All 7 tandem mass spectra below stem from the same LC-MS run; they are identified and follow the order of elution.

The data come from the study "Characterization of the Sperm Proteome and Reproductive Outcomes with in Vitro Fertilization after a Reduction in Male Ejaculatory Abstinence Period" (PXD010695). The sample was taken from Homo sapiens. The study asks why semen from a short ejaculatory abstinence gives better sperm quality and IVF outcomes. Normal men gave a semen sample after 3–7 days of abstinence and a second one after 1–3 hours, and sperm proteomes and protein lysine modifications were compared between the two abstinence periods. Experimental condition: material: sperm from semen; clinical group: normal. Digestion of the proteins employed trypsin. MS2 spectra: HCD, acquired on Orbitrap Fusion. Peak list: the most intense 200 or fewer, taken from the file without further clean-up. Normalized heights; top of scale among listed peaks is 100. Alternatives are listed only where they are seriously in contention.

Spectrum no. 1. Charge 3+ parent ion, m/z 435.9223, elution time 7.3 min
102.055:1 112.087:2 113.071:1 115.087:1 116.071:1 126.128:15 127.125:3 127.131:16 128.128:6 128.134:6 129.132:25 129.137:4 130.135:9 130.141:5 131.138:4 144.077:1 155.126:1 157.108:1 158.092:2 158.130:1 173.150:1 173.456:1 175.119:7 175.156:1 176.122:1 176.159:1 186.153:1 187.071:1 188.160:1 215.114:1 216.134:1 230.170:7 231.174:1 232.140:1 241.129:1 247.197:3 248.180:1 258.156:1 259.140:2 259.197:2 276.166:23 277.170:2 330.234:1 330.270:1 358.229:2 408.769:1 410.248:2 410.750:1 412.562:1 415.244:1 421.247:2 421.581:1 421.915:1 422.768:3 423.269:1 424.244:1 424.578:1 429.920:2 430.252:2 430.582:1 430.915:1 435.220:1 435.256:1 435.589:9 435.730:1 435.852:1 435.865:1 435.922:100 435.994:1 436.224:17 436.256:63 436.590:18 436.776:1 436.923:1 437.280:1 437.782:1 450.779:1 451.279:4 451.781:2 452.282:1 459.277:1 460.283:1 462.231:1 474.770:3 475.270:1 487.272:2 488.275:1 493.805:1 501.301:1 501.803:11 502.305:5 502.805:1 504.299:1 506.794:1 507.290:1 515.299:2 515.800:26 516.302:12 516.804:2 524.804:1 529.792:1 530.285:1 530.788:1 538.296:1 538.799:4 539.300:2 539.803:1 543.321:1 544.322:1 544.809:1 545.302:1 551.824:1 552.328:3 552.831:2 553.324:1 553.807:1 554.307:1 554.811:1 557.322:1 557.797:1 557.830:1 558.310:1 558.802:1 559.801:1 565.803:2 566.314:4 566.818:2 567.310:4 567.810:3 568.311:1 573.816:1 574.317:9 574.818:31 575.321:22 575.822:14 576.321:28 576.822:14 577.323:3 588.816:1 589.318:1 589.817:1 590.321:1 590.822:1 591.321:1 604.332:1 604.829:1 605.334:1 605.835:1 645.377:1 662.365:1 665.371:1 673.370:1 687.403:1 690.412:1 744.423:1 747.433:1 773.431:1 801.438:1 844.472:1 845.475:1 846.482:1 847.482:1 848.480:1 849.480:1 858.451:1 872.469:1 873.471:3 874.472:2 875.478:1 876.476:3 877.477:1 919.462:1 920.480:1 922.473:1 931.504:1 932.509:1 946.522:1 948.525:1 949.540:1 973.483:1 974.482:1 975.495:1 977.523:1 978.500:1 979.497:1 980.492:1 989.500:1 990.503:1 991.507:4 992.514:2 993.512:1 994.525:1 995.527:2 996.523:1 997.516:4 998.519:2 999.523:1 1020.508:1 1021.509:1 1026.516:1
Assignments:
y1: 175.119
y2: 276.166
y4: 462.231
y5^2: 410.248
y6: 948.525
y6^2: 474.770
b1: 358.229
b2: 487.272
b3^2: 422.768
b4^2: 451.279
b5^2: 515.800
y1-H2O: 157.108
y1-NH3: 158.092
y2-H2O: 258.156
y2-NH3: 259.140
y6-NH3: 931.504
b5-H2O^2: 506.794
b6-H2O^2: 557.322
a1: 330.234
a2: 459.277
prec-H2O^3: 429.920
prec^3: 435.922
K(tmt)GET internal: 645.377
EK(tmt)GE internal: 673.370
immonium E: 102.055
immonium R-NH3: 112.087
cleaved tag: 230.170
reporter: 126.128
reporter: 127.125
reporter: 127.131
reporter: 128.128
reporter: 128.134
reporter: 129.132
reporter: 129.137
reporter: 130.135
reporter: 130.141
reporter: 131.138
y1 13C: 176.122
cleaved tag 13C: 231.174
y2 13C: 277.170
y5^2 13C: 410.750
b3^2 13C: 423.269
prec-H2O^3 13C: 430.252
prec-H2O^3 13C2: 430.582
prec-H2O^3 13C3: 430.915
prec^3 13C: 436.256
prec^3 13C2: 436.590
prec^3 13C3: 436.923
b4^2 13C: 451.781
b4^2 13C2: 452.282
a2 13C: 460.283
y6^2 13C: 475.270
b2 13C: 488.275
b5^2 13C: 516.302
b5^2 13C2: 516.804
y6-NH3 13C: 932.509
Peptide: (tmt)-QEK(tmt)GETR
ID confidence: almost certain

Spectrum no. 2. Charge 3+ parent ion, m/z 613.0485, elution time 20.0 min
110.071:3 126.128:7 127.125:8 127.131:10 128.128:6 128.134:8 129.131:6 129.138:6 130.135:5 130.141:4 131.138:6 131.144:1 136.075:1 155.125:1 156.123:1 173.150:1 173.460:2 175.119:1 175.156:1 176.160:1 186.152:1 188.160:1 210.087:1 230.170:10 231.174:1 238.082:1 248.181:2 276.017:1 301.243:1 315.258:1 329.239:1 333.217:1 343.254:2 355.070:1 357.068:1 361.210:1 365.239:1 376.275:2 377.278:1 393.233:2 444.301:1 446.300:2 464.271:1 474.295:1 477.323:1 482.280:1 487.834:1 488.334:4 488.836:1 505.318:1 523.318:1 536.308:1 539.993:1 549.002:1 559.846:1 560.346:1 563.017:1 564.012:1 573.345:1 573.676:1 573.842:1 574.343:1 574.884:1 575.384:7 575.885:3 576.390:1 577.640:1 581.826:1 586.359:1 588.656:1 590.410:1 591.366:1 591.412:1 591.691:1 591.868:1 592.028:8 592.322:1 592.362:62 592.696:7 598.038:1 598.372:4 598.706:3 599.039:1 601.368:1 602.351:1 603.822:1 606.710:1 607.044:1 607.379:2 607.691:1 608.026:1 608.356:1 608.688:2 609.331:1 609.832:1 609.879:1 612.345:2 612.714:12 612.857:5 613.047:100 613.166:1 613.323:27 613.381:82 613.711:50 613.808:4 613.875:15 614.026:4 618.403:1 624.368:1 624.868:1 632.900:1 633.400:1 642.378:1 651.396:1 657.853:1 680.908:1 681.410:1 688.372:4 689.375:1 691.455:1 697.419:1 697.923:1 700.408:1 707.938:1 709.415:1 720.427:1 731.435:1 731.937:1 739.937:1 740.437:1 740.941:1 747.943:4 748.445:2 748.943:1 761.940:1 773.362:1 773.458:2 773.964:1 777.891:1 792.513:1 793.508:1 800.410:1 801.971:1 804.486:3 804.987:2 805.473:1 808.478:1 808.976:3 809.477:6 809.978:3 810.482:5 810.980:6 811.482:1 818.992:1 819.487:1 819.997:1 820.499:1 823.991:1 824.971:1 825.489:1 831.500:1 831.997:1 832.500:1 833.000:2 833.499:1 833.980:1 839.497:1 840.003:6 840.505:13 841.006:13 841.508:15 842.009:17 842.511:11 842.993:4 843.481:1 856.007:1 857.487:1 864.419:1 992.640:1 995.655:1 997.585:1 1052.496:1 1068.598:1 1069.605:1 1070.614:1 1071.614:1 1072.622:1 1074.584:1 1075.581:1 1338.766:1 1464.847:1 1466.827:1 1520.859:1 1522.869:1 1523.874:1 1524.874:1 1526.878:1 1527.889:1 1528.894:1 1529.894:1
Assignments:
y1: 376.275
y2: 477.323
y3: 590.410
y4: 691.455
y6^2: 575.384
y7^2: 632.900
y8^2: 697.419
y9^2: 747.943
b1: 343.254
b2: 444.301
b3: 573.345
b4: 688.372
b5^2: 523.318
b7^2: 624.368
b8^2: 680.908
b9^2: 731.435
a1: 315.258
prec-H2O^3: 607.044
prec^3: 613.047
cleaved tag: 230.170
reporter: 126.128
reporter: 127.125
reporter: 127.131
reporter: 128.128
reporter: 128.134
reporter: 129.131
reporter: 129.138
reporter: 130.135
reporter: 130.141
reporter: 131.138
reporter: 131.144
cleaved tag 13C: 231.174
y1 13C: 377.278
b3 13C: 574.343
y6^2 13C: 575.885
y6^2 13C2: 576.390
y3 13C: 591.412
prec-H2O^3 13C: 607.379
prec^3 13C: 613.381
prec^3 13C2: 613.711
b7^2 13C: 624.868
y7^2 13C: 633.400
b8^2 13C: 681.410
b4 13C: 689.375
y8^2 13C: 697.923
b9^2 13C: 731.937
y9^2 13C: 748.445
y9^2 13C2: 748.943
Peptide: (tmt)-LTEDK(tmt)TTLTK(tmt)
ID confidence: highly likely

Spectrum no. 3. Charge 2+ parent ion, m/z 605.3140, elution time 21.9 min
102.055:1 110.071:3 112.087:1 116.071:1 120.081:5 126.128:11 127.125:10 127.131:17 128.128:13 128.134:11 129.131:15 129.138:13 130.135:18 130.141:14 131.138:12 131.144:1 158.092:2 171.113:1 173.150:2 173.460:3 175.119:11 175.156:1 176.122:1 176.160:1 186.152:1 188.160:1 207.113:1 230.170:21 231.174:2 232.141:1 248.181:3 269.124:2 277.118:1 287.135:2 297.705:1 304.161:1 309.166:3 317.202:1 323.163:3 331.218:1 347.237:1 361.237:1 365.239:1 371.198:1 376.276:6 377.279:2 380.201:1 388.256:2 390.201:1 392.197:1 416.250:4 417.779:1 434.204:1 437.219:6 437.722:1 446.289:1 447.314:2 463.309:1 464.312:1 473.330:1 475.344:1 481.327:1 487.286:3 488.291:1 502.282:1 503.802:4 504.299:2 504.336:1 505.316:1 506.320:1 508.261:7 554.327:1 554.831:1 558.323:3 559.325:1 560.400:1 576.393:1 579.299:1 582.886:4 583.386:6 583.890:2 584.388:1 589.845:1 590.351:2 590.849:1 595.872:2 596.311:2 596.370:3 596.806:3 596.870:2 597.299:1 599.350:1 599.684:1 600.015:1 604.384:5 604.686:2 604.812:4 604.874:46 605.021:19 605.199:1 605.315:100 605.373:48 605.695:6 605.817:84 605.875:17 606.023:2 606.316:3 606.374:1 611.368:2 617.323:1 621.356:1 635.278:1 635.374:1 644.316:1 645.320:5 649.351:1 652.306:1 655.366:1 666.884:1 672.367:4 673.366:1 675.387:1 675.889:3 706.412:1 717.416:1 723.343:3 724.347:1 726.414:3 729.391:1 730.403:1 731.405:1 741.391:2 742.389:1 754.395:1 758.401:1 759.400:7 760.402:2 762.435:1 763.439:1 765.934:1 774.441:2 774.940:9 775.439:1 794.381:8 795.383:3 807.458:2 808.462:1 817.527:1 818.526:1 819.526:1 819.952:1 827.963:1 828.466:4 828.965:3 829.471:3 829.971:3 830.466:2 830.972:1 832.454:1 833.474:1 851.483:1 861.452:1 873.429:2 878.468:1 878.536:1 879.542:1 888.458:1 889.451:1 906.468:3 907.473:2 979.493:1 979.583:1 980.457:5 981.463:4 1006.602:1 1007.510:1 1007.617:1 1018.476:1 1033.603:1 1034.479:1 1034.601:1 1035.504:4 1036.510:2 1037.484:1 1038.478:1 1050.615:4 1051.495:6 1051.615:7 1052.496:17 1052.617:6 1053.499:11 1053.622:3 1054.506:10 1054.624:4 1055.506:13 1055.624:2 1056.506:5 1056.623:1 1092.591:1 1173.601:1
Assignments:
y1: 175.119
y2: 304.161
y5: 652.306
y6: 723.343
y7: 794.381
b1: 416.250
b2: 487.286
b3: 558.323
b4: 672.367
b5: 759.400
b6: 906.468
b7: 1035.504
y1-NH3: 158.092
y2-NH3: 287.135
y3-NH3: 434.204
y5-NH3: 635.278
b5-H2O: 741.391
b6-H2O: 888.458
b7-NH3: 1018.476
a1: 388.256
a5: 731.405
a6: 878.468
a7: 1007.510
prec-H2O^2: 596.311
prec-NH3^2: 596.806
prec^2: 605.315
immonium E: 102.055
immonium R-NH3: 112.087
immonium F: 120.081
cleaved tag: 230.170
reporter: 126.128
reporter: 127.125
reporter: 127.131
reporter: 128.128
reporter: 128.134
reporter: 129.131
reporter: 129.138
reporter: 130.135
reporter: 130.141
reporter: 131.138
reporter: 131.144
y1 13C: 176.122
cleaved tag 13C: 231.174
b2 13C: 488.291
b3 13C: 559.325
prec^2 13C: 605.817
prec^2 13C2: 606.316
b4 13C: 673.366
y6 13C: 724.347
b5-H2O 13C: 742.389
b5 13C: 760.402
y7 13C: 795.383
b6 13C: 907.473
b7 13C: 1036.510
Peptide: (tmt)-WAANSFER
ID confidence: almost certain

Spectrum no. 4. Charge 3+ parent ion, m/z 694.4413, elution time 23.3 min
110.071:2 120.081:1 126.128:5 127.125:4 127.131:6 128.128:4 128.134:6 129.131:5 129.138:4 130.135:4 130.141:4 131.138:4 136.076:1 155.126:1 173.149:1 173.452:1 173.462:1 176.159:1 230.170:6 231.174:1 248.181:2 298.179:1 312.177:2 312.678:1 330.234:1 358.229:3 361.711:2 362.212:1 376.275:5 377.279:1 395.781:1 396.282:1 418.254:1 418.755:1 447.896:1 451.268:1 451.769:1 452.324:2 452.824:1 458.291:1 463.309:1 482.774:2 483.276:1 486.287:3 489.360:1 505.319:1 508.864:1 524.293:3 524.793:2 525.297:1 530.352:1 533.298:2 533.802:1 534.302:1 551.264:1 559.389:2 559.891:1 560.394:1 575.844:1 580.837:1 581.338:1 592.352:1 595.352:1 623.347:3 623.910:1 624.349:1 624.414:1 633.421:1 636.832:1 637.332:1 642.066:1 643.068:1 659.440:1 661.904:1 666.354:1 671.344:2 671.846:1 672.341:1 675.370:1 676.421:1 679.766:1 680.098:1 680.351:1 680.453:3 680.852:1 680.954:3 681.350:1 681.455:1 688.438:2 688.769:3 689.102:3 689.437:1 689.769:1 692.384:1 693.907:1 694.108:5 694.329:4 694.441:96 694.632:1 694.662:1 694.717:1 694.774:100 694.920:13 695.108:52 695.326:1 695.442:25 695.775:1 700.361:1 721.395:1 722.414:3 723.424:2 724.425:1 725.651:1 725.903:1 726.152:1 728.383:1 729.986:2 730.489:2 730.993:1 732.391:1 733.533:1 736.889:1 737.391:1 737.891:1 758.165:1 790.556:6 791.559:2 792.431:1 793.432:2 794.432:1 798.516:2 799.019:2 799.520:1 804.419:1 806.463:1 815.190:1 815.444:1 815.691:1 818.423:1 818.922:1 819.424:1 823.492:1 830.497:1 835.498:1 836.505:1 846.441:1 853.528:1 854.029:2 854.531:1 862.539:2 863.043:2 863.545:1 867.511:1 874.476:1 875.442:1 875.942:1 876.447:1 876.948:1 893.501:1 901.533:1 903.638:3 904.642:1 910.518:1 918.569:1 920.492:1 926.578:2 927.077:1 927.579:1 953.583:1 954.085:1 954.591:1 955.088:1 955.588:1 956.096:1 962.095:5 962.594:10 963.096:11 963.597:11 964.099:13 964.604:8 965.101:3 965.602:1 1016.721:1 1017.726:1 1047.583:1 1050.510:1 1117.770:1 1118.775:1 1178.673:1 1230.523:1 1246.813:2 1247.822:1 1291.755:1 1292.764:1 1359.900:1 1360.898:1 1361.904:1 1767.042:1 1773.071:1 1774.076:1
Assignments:
y1: 376.275
y2: 733.533
y3: 790.556
y3^2: 395.781
y4: 903.638
y4^2: 452.324
y5: 1016.721
y5^2: 508.864
y6: 1117.770
y6^2: 559.389
y7: 1246.813
y7^2: 623.910
y8: 1359.900
y8^2: 680.453
y9^2: 729.986
y10^2: 798.516
y11^2: 862.539
b1: 358.229
b2: 486.287
b3: 623.347
b3^2: 312.177
b4: 722.414
b4^2: 361.711
b5: 835.498
b5^2: 418.254
b6^2: 482.774
b7^2: 533.298
b8: 1178.673
b9: 1291.755
b11^2: 853.528
y11-NH3^2: 854.029
b7-H2O: 1047.583
b7-H2O^2: 524.293
b8-H2O^2: 580.837
a1: 330.234
a2: 458.291
a3: 595.352
prec-H2O^3: 688.438
prec-NH3^3: 688.769
prec^3: 694.441
immonium H: 110.071
cleaved tag: 230.170
reporter: 126.128
reporter: 127.125
reporter: 127.131
reporter: 128.128
reporter: 128.134
reporter: 129.131
reporter: 129.138
reporter: 130.135
reporter: 130.141
reporter: 131.138
cleaved tag 13C: 231.174
b3^2 13C: 312.678
b4^2 13C: 362.212
y1 13C: 377.279
y3^2 13C: 396.282
b5^2 13C: 418.755
y4^2 13C: 452.824
b6^2 13C: 483.276
b7-H2O^2 13C: 524.793
b7-H2O^2 13C2: 525.297
b7^2 13C: 533.802
b7^2 13C2: 534.302
y6^2 13C: 559.891
y6^2 13C2: 560.394
b8-H2O^2 13C: 581.338
b3 13C: 624.349
y7^2 13C: 624.414
y8^2 13C: 680.954
y8^2 13C2: 681.455
prec-NH3^3 13C: 689.102
prec-NH3^3 13C2: 689.437
prec-NH3^3 13C3: 689.769
b4 13C: 723.424
b4 13C2: 724.425
y9^2 13C: 730.489
y9^2 13C2: 730.993
y3 13C: 791.559
y10^2 13C: 799.019
y10^2 13C2: 799.520
b5 13C: 836.505
y11-NH3^2 13C: 854.531
y11^2 13C: 863.043
y11^2 13C2: 863.545
y4 13C: 904.642
y5 13C: 1017.726
y6 13C: 1118.775
y7 13C: 1247.822
b9 13C: 1292.764
y8 13C: 1360.898
y8 13C2: 1361.904
Peptide: (tmt)-QQHVIETLIGK(tmt)K(tmt)
ID confidence: almost certain
Likely also present: (tmt)-AIYDTPC(cam)IQAESEK(tmt), charge 3, m/z 695.03; its peaks: y2 505.319, y3 592.352, b4 692.384, y4 721.395, y5 792.431, b5 793.432, y6 920.492, b7 1050.510

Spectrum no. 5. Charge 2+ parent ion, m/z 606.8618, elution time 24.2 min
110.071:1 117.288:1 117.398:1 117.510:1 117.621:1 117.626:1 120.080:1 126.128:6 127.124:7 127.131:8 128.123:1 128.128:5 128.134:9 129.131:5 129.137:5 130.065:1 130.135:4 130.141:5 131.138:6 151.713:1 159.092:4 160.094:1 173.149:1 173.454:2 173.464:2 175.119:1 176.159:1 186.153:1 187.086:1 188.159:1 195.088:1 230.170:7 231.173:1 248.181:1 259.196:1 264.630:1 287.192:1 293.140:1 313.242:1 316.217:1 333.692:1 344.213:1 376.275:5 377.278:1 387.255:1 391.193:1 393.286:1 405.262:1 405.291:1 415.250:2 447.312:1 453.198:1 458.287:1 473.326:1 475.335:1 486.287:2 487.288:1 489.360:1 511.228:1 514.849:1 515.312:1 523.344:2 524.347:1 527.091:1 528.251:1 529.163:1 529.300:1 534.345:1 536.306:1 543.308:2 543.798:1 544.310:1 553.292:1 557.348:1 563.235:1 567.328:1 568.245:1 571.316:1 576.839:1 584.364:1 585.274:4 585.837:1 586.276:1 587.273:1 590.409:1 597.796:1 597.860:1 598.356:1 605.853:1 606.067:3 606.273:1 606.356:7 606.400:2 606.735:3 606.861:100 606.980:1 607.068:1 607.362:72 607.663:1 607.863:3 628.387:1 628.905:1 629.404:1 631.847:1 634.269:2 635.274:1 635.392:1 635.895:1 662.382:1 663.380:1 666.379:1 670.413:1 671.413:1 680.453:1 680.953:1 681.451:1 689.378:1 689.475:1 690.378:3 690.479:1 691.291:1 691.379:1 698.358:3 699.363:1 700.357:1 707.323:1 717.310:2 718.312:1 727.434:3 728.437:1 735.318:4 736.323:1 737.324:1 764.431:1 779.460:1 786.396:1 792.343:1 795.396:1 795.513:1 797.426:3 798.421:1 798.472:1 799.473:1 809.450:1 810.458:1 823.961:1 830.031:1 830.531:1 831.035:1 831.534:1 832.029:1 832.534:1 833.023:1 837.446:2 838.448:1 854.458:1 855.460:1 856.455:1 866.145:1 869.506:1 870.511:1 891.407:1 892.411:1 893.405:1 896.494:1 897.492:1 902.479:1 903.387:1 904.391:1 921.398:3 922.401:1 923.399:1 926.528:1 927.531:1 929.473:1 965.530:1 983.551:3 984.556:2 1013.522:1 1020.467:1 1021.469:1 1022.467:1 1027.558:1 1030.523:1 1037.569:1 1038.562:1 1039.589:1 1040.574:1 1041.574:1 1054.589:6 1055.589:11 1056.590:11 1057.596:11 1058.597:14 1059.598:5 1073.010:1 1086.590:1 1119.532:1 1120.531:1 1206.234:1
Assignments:
y1: 376.275
y2: 523.344
y3: 670.413
y4: 727.434
y5: 798.472
y6: 869.506
y7: 926.528
b1: 287.192
b2: 344.213
b3: 415.250
b4: 486.287
b5: 543.308
b6: 690.378
b7: 837.446
a1: 259.196
a2: 316.217
a3: 387.255
a5: 515.312
a6: 662.382
a7: 809.450
prec-H2O^2: 597.860
prec^2: 606.861
immonium F: 120.080
cleaved tag: 230.170
reporter: 126.128
reporter: 127.124
reporter: 127.131
reporter: 128.123
reporter: 128.128
reporter: 128.134
reporter: 129.131
reporter: 129.137
reporter: 130.135
reporter: 130.141
reporter: 131.138
cleaved tag 13C: 231.173
y1 13C: 377.278
b4 13C: 487.288
y2 13C: 524.347
b5 13C: 544.310
prec-H2O^2 13C: 598.356
prec^2 13C: 607.362
prec^2 13C2: 607.863
a6 13C: 663.380
y3 13C: 671.413
b6 13C: 691.379
y4 13C: 728.437
y5 13C: 799.473
a7 13C: 810.458
b7 13C: 838.448
y6 13C: 870.511
y7 13C: 927.531
Peptide: (tmt)-GGAAGFFK(tmt)
ID confidence: almost certain

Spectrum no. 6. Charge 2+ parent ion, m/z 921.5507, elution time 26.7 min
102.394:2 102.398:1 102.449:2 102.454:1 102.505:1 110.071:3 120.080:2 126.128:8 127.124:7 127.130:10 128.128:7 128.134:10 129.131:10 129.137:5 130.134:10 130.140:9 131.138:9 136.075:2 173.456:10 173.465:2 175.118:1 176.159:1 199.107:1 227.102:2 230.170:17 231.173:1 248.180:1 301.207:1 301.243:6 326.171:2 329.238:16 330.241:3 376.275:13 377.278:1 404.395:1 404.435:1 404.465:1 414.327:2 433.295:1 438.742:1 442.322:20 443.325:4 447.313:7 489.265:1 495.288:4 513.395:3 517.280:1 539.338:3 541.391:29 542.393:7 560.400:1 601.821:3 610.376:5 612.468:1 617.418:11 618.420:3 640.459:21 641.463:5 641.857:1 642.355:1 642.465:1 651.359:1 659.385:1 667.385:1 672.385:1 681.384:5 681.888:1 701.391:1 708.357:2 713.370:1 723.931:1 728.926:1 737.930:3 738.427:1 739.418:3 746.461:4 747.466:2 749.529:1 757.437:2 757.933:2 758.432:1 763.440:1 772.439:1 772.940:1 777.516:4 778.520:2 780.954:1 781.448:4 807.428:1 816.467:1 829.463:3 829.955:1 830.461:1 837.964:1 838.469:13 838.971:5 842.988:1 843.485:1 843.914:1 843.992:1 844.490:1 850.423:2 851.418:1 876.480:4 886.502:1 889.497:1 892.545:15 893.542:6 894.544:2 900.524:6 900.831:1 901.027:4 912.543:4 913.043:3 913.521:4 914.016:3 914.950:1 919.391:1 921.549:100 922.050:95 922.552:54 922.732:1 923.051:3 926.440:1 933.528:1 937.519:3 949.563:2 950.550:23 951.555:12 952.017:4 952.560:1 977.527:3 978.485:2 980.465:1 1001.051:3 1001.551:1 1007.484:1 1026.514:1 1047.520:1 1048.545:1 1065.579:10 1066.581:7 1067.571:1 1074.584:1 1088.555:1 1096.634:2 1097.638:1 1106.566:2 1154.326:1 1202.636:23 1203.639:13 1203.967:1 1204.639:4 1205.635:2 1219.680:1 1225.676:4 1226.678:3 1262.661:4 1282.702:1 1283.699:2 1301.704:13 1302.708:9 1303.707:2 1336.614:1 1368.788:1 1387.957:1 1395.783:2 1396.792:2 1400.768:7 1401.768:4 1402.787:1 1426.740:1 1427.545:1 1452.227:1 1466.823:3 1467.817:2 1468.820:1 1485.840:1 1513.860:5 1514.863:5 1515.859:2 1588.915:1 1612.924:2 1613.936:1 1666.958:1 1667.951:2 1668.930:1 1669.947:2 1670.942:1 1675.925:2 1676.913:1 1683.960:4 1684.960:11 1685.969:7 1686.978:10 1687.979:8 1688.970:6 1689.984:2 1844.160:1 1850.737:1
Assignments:
y1: 376.275
y2: 447.313
y3: 560.400
y4: 617.418
y5: 746.461
y7: 950.550
y8: 1065.579
y9: 1202.636
y9^2: 601.821
y10: 1301.704
y10^2: 651.359
y11: 1400.768
y12: 1513.860
y12^2: 757.437
b1: 329.238
b2: 442.322
b3: 541.391
b4: 640.459
b5: 777.516
b6: 892.545
b7: 949.563
b8: 1096.634
b9: 1225.676
b10: 1282.702
b10^2: 641.857
b11: 1395.783
b12: 1466.823
y7-NH3: 933.528
y8-NH3: 1048.545
y10-H2O: 1283.699
y10-H2O^2: 642.355
a1: 301.243
a2: 414.327
a3: 513.395
a4: 612.468
prec-H2O^2: 912.543
prec^2: 921.549
immonium H: 110.071
immonium F: 120.080
cleaved tag: 230.170
reporter: 126.128
reporter: 127.124
reporter: 127.130
reporter: 128.128
reporter: 128.134
reporter: 129.131
reporter: 129.137
reporter: 130.134
reporter: 130.140
reporter: 131.138
cleaved tag 13C: 231.173
b1 13C: 330.241
y1 13C: 377.278
b2 13C: 443.325
b3 13C: 542.393
y4 13C: 618.420
b4 13C: 641.463
b4 13C2: 642.465
y5 13C: 747.466
y12^2 13C: 757.933
y12^2 13C2: 758.432
b5 13C: 778.520
b6 13C: 893.542
b6 13C2: 894.544
prec-H2O^2 13C: 913.043
prec^2 13C: 922.050
prec^2 13C2: 922.552
prec^2 13C3: 923.051
y7 13C: 951.555
y7 13C2: 952.560
y8 13C: 1066.581
b8 13C: 1097.638
y9 13C: 1203.639
y9 13C2: 1204.639
y9 13C3: 1205.635
b9 13C: 1226.678
y10 13C: 1302.708
y10 13C2: 1303.707
b11 13C: 1396.792
y11 13C: 1401.768
b12 13C: 1467.817
b12 13C2: 1468.820
y12 13C: 1514.863
y12 13C2: 1515.859
Peptide: (tmt)-VLVVHDGFEGLAK(tmt)
ID confidence: almost certain

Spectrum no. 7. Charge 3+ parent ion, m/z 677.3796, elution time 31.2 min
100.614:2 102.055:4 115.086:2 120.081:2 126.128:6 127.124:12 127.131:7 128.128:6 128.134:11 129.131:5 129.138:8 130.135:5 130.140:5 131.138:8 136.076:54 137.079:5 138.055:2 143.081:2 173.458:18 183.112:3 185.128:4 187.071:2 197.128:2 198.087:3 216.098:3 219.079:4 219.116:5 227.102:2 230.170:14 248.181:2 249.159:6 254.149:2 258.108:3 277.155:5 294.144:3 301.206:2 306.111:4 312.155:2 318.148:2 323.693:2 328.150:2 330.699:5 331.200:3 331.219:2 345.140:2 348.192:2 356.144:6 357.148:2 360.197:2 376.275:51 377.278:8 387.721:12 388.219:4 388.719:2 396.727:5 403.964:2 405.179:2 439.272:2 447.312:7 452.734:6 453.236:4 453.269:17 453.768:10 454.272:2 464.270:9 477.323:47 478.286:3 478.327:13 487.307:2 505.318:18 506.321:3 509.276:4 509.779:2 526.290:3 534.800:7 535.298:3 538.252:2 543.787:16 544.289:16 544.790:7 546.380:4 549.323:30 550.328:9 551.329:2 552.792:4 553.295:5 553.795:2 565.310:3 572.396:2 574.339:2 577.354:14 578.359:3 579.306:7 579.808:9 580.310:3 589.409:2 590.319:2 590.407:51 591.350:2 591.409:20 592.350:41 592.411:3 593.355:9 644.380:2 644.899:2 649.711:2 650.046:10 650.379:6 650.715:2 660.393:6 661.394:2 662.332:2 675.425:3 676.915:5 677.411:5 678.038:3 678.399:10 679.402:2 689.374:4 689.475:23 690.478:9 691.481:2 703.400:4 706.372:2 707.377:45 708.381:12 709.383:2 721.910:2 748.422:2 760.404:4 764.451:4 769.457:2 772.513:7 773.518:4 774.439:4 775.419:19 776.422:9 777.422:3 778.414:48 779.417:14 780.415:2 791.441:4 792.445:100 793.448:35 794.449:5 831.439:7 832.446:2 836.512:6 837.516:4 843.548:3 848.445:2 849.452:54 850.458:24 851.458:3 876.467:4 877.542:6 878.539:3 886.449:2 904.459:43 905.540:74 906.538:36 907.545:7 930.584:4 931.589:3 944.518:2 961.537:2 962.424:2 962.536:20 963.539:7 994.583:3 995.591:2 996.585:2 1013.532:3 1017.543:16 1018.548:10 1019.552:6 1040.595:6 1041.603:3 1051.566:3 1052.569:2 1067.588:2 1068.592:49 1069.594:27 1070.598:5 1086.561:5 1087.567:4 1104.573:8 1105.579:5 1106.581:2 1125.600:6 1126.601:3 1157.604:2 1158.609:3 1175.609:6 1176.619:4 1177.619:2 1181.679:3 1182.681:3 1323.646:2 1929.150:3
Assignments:
y1: 376.275
y2: 505.318
y3: 592.350
y4: 707.377
y5: 778.414
y6: 849.452
y7: 962.536
y8: 1125.600
b1: 301.206
b2: 464.270
b3: 577.354
b5: 792.445
b7: 1068.592
b8: 1181.679
y2-H2O: 487.307
y3-H2O: 574.339
y4-H2O: 689.374
y5-H2O: 760.404
y6-H2O: 831.439
y7-H2O: 944.518
b4-H2O: 660.393
b5-H2O: 774.439
b5-NH3: 775.419
b7-NH3: 1051.566
a5: 764.451
a7: 1040.595
AA-CO internal: 115.086
AA internal: 143.081
IA internal: 185.128
AD internal: 187.071
TN-H2O internal: 198.087
TN internal: 216.098
YL-CO internal: 249.159
AAD internal: 258.108
YL internal: 277.155
AADS internal: 345.140
YIA internal: 348.192
immonium E: 102.055
immonium Y: 136.076
cleaved tag: 230.170
reporter: 126.128
reporter: 127.124
reporter: 127.131
reporter: 128.128
reporter: 128.134
reporter: 129.131
reporter: 129.138
reporter: 130.135
reporter: 130.140
reporter: 131.138
immonium Y 13C: 137.079
y1 13C: 377.278
y2 13C: 506.321
b3 13C: 578.359
y3 13C: 593.355
b4-H2O 13C: 661.394
y4 13C: 708.381
y4 13C2: 709.383
b5-NH3 13C: 776.422
b5-NH3 13C2: 777.422
y5 13C: 779.417
y5 13C2: 780.415
b5 13C: 793.448
b5 13C2: 794.449
y6-H2O 13C: 832.446
y6 13C: 850.458
y6 13C2: 851.458
y7 13C: 963.539
a7 13C: 1041.603
b7-NH3 13C: 1052.569
b7 13C: 1069.594
b7 13C2: 1070.598
y8 13C: 1126.601
b8 13C: 1182.681
Peptide: (tmt)-AYLTNLYIAADSEK(tmt)
ID confidence: almost certain